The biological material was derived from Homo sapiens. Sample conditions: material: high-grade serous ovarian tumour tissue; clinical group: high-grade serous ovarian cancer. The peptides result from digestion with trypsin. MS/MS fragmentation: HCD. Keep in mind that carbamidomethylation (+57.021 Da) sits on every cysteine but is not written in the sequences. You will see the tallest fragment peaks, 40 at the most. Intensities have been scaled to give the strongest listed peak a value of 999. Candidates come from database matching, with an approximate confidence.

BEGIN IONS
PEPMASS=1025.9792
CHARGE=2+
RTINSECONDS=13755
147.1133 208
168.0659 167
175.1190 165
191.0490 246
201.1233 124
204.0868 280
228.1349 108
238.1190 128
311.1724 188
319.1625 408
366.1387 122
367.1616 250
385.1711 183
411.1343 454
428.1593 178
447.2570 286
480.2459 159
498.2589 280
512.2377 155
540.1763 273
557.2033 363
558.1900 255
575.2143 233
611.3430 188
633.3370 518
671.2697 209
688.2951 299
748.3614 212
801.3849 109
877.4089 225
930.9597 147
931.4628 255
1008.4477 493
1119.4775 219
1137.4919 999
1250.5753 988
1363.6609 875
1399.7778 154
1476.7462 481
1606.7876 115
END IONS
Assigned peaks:
- y(1), 147.1133
- y(3), 319.1625
- y(4), 447.2570
- y(5), 633.3370
- y(6), 748.3614
- y(7), 877.4089
- y(8), 1008.4477
- y(9), 1137.4919
- y(10), 1250.5753
- y(11), 1363.6609
- y(12), 1476.7462
- y(16)++, 930.9597
- b(1), 191.0490
- b(5), 575.2143
- b(6), 688.2951
- b(7), 801.3849
- y(9)-H2O, 1119.4775
- b(4)-H2O, 428.1593
- b(5)-H2O, 557.2033
- int. GPTE, 385.1711
- y(16)++ iso1, 931.4628
Matches:
1. [Carbamyl]-M[Oxidation]GPTELLIEMEDWKGDK (confident)
Mods: carbamylation on the N-terminus and oxidation on M1
Elemental formula: C88H139N21O31S2
Precursor error: +2.5 ppm
Share of listed intensity explained: 68%
Source protein: Fibrinogen beta chain (FGB, P02675)
Taxon: Homo sapiens
Residues whose order the peaks leave open: G2-E5, G15-D16